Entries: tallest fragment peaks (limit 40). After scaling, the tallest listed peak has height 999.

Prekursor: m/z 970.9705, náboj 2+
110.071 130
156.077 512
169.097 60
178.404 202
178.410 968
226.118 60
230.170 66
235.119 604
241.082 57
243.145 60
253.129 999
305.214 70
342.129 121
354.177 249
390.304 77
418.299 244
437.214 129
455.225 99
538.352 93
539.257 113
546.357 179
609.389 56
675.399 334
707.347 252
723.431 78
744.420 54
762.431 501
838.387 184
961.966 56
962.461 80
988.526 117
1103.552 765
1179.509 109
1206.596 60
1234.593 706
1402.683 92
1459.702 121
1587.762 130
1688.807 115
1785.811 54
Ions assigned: 253.129 [y2], 1103.552 [b7], 1234.593 [b8], 235.119 [y2-H2O], 156.077 [y1], 762.431 [b4], 675.399 [b3], 707.347 [y7], 354.177 [y3], 418.299 [b1], 838.387 [y8], 546.357 [b2], 1587.762 [b12], 110.071 [immonium H], 342.129 [int(PED)], 1459.702 [b11], 988.526 [b6], 1688.807 [b13], 539.257 [y5], 1179.509 [y11], 455.225 [int(PAGQT)], 1402.683 [b10], 962.461 [prec-NH3 2+], 390.304 [a1], 305.214 [tag ion], 226.118 [int(PAG)], 169.097 [int(PA)], 1206.596 [a8], 961.966 [prec-H2O 2+], 744.420 [b4-H2O]
Peptide candidates: {"[TMTpro]-LQESPEDMPAGQTPH": "high, 99%"}
Molecular formula: C76[13C]7H130N20[15N]2O29S | Calculated mass: 1939.9270 Da | Mass error: -0.3 ppm | Explained intensity: 80% | Bonds covered: 12 of 14 | Protein match: DNA replication licensing factor MCM4 (MCM4, P33991) | Location: 354-368 | Stretches of unproven order: P5-E6, P9-A10

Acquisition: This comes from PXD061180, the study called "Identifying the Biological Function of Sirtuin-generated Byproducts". The specimen is from Homo sapiens. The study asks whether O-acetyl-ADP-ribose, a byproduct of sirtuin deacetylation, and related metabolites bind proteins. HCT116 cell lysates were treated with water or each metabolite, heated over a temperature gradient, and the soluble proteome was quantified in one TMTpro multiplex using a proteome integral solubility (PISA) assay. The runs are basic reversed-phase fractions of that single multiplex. Digest: trypsin. MS instrument: Orbitrap Fusion Lumos | fragmentation: HCD.